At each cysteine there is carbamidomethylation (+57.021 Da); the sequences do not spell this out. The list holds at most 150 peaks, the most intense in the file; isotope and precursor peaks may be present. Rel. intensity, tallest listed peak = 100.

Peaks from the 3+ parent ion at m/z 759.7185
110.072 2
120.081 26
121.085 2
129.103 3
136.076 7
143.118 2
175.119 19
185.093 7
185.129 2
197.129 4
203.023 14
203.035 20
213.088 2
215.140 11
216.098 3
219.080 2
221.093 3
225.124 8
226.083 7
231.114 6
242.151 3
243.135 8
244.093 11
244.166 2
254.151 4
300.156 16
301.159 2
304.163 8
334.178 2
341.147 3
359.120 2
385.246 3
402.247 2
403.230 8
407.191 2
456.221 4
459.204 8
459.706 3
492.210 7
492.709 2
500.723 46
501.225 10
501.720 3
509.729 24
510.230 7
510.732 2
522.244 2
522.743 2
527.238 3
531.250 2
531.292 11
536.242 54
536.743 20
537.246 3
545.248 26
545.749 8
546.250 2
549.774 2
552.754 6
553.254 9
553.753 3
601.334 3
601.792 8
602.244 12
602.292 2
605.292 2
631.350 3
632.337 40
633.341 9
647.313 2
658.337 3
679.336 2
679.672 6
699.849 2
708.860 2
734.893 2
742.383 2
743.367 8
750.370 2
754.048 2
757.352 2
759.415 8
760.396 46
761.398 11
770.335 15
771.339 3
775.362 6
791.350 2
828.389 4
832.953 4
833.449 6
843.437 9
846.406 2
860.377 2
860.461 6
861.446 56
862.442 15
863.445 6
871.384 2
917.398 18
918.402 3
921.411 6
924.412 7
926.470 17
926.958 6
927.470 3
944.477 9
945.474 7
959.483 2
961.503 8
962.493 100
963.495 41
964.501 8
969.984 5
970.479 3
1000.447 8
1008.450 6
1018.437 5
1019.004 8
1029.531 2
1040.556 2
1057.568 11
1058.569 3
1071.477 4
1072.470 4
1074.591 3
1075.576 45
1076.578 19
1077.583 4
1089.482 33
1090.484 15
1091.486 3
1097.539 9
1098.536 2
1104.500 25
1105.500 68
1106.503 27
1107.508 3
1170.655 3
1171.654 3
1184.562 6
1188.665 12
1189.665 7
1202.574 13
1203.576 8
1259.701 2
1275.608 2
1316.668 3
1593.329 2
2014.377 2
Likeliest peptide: NEDKDPAFTALLTTQTQVQ(deam)R 98%
Precursor mass error: +2.3 ppm; Matched intensity: 65%; Cleavages seen: 15 of 19; Organism: Homo sapiens; Order not shown by the fragments: N1-E2, K4-D5, P6-A7, T14-Q15
Explained peaks:
m/z 120.081: imm F
m/z 121.085: imm F+i
m/z 175.119: y1
m/z 185.093: internal DP-CO
m/z 185.129: internal AL
m/z 197.129: internal LT-H2O
m/z 213.088: internal DP
m/z 215.140: internal LT
m/z 216.098: a2
m/z 226.083: b2-H2O
m/z 244.093: b2
m/z 304.163: y2
m/z 341.147: b6-H2O(2+)
m/z 359.120: b3
m/z 403.230: y3
m/z 459.204: b8(2+)
m/z 459.706: b8(2+)+i
m/z 500.723: b9-H2O(2+)
m/z 501.225: b9-H2O(2+)+i
m/z 509.729: b9(2+)
m/z 510.230: b9(2+)+i
m/z 510.732: b9(2+)+2i
m/z 531.292: y4
m/z 536.242: b10-H2O(2+)
m/z 536.743: b10-H2O(2+)+i
m/z 537.246: b10-H2O(2+)+2i
m/z 545.248: b10(2+)
m/z 545.749: b10(2+)+i
m/z 546.250: b10(2+)+2i
m/z 601.334: internal PAFTAL
m/z 601.792: b11(2+)
m/z 602.244: b5
m/z 602.292: b11(2+)+i
m/z 632.337: y5
m/z 633.341: y5+i
m/z 658.337: b12(2+)
m/z 699.849: b13-H2O(2+)
m/z 708.860: b13(2+)
m/z 742.383: y6-H2O
m/z 743.367: y6-NH3
m/z 750.370: b14-H2O(2+)
m/z 770.335: b7
m/z 771.339: b7+i
m/z 843.437: y7-H2O
m/z 861.446: y7
m/z 862.442: y7+i
m/z 863.445: y7+2i
m/z 917.398: b8
m/z 918.402: b8+i
m/z 944.477: y8-H2O
m/z 945.474: y8-H2O+i
m/z 962.493: y8
m/z 963.495: y8+i
m/z 964.501: y8+2i
m/z 1000.447: b9-H2O
m/z 1057.568: y9-H2O
m/z 1058.569: y9-H2O+i
m/z 1071.477: b10-H2O
m/z 1072.470: b10-NH3
m/z 1075.576: y9
m/z 1076.578: y9+i
m/z 1077.583: y9+2i
m/z 1089.482: b10
m/z 1090.484: b10+i
m/z 1091.486: b10+2i
m/z 1170.655: y10-H2O
m/z 1171.654: y10-H2O+i
m/z 1184.562: b11-H2O
m/z 1188.665: y10
m/z 1189.665: y10+i
m/z 1202.574: b11
m/z 1203.576: b11+i
m/z 1259.701: y11

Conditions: The sample was obtained from Homo sapiens. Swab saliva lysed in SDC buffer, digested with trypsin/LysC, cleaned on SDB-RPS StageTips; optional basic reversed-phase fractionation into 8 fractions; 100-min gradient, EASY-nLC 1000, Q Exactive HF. Sample details: material: saliva; clinical group: healthy. MS/MS fragmentation: HCD.